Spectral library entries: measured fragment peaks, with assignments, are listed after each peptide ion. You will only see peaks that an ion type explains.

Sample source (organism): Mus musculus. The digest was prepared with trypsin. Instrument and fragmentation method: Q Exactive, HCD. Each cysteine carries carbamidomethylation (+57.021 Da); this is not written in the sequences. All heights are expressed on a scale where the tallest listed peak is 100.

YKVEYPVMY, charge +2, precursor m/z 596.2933
84.045 12 immonium E-H2O
84.081 34 immonium K-NH3
102.055 9 immonium E
104.053 100 immonium M
136.076 61 immonium Y
182.081 59 y1
292.164 7 b2
295.111 11 y2-H2O
313.122 35 y2
328.168 7 int PVM
374.210 7 b3-NH3
390.698 10 b6^2+
683.338 6 b5
879.467 16 b7
993.460 6 b8-NH3
1010.484 6 b8
Est. probability: 98%

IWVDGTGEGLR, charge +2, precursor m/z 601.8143
84.045 4 immonium E-H2O
86.097 81 immonium L/I
102.055 3 immonium E
143.118 3 int GL-CO
158.092 2 y1-NH3
159.091 22 immonium W
171.112 2 int GL
175.119 12 y1
187.107 5 int VD-CO
215.102 2 int VD
272.175 56 a2
288.202 2 y2
300.171 67 b2
345.224 10 y3
399.238 3 b3
401.182 4 int WVD
531.292 7 y5
536.755 5 y10-NH3^2+
545.263 3 y10^2+
632.334 4 y6
689.357 37 y7
786.370 4 y8-H2O
804.384 61 y8
885.438 4 y9-H2O
903.452 100 y9
1089.533 13 y10
Est. probability: 99%

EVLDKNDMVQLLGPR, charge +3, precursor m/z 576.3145
175.119 34 y1
201.123 90 a2
229.118 26 b2
268.166 37 int LGP
272.173 25 y2
312.167 21 y3-NH3
329.193 100 y3
442.279 72 y4
555.362 75 y5
666.401 24 y6-NH3
683.419 89 y6
749.903 15 y13^2+
782.490 22 y7
796.392 32 b7-H2O
927.424 25 b8-H2O
Est. probability: 99%

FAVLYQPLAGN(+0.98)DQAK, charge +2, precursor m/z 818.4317
120.081 17 immonium F
129.102 12 y1-H2O
136.076 17 immonium Y
147.113 12 y1
157.134 9 int LA-CO
185.128 14 int LA
185.165 5 int VL-CO
191.118 12 a2
201.123 6 y2-NH3
213.160 12 int VL
219.113 53 b2
249.160 9 int LY-CO
277.155 6 int LY
284.198 8 int AVL
292.129 13 int YQ
318.181 72 b3
346.209 8 y3
403.269 7 a4
405.212 9 int LYQ
431.265 10 b4
461.234 23 y4
576.261 11 y5
633.283 23 y6
704.321 16 y7
722.384 7 b6
896.443 7 y9-H2O
897.433 8 y9-NH3
914.457 100 y9
1024.505 13 y10-H2O
1025.494 31 y10-NH3
1042.521 7 y10
1205.579 29 y11
1318.660 9 y12
Est. probability: 99%